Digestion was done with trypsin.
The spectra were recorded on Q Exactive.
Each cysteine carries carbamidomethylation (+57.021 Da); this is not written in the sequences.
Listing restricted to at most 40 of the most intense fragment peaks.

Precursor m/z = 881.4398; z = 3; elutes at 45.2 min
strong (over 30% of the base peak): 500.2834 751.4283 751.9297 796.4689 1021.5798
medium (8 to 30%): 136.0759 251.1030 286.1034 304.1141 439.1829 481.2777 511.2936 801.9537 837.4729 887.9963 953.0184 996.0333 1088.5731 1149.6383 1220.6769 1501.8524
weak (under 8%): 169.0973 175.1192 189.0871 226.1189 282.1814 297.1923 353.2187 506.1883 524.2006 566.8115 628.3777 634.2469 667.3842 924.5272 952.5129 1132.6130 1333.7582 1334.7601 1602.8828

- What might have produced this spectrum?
  TSDYGQSETATPALAQPQPAKPVER (secure, 99%)

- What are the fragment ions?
  136.0759 (imm. Y), 169.0973 (int. PA), 175.1192 (y1), 189.0871 (b2), 226.1189 (int. QP), 282.1814 (int. PAL), 286.1034 (b3-H2O), 297.1923 (int. PAK), 304.1141 (b3), 353.2187 (int. PALA), 481.2777 (int. PALAQ), 500.2834 (y4), 506.1883 (b5-H2O), 511.2936 (y9++), 524.2006 (b5), 566.8115 (y10-NH3++), 628.3777 (y5), 634.2469 (b6-H2O), 667.3842 (y12++), 751.4283 (y14++), 751.9297 (y14++ iso1), 796.4689 (y7), 801.9537 (y15++), 837.4729 (y16++), 887.9963 (y17++), 924.5272 (y8), 952.5129 (y18++), 953.0184 (y18++ iso1), 996.0333 (y19++), 1021.5798 (y9), 1088.5731 (y21++), 1132.6130 (y10-NH3), 1149.6383 (y10), 1220.6769 (y11), 1333.7582 (y12), 1334.7601 (y12 iso1), 1501.8524 (y14)

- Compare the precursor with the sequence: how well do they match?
  Expected m/z 881.4401; deviation -0.3 ppm.

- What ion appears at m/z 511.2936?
  It is y9++ at m/z 511.2936: the last 9 residues (PQPAKPVER), charge 2+.

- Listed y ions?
  y1, y4, y5, y7, y8, y9, y10, y11, y12, y14, y15, y16, y17, y18, y19 and y21.

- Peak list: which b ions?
  b2, b3 and b5.